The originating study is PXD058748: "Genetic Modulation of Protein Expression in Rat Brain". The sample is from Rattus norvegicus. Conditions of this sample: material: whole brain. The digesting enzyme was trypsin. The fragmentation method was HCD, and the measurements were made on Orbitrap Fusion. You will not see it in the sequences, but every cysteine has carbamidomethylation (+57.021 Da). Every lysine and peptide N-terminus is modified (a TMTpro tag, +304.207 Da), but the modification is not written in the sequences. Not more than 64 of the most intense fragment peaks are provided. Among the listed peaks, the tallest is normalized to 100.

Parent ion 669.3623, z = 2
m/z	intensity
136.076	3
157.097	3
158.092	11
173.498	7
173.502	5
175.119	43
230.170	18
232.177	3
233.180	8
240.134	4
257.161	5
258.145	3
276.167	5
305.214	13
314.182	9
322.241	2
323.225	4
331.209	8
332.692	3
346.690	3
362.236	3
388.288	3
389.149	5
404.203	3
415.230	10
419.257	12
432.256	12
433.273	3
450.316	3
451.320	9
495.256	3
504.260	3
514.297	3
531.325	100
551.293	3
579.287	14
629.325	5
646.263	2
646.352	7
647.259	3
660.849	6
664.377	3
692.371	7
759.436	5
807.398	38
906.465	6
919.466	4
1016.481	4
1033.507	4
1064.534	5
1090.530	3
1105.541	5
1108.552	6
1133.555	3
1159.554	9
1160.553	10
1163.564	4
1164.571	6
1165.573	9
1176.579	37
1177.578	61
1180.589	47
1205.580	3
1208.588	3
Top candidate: NCIDVTGVR
Confidence: 99%
PTMs: only the fixed ones; Elemental formula: C49[13C]7H97N15[15N]2O18S; Precursor mass error: +0.5 ppm; Intensity explained: 52%; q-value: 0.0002; Protein match: Lman2 protein (Lman2, B0BNG3); Position in protein: 240-248; Order not shown by the fragments: none
Fragment annotation: 531.325 is y(5); 175.119 is y(1); 807.398 is b(4); 579.287 is b(2); 305.214 is whole tag; 432.256 is y(4); 419.257 is b(1); 158.092 is y(1)-NH3; 415.230 is y(4)-NH3; 314.182 is y(3)-NH3; 331.209 is y(3); 692.371 is b(3); 646.352 is y(6); 660.849 is parent-NH3++; 906.465 is b(5); 629.325 is y(6)-NH3; 257.161 is y(2)-NH3; 759.436 is y(7); 1064.534 is b(7); 389.149 is internal-CID; 919.466 is y(8); 240.134 is internal-VTG-H2O; 664.377 is a(3); 551.293 is a(2); 514.297 is y(5)-NH3; 258.145 is internal-VTG; 157.097 is internal-GV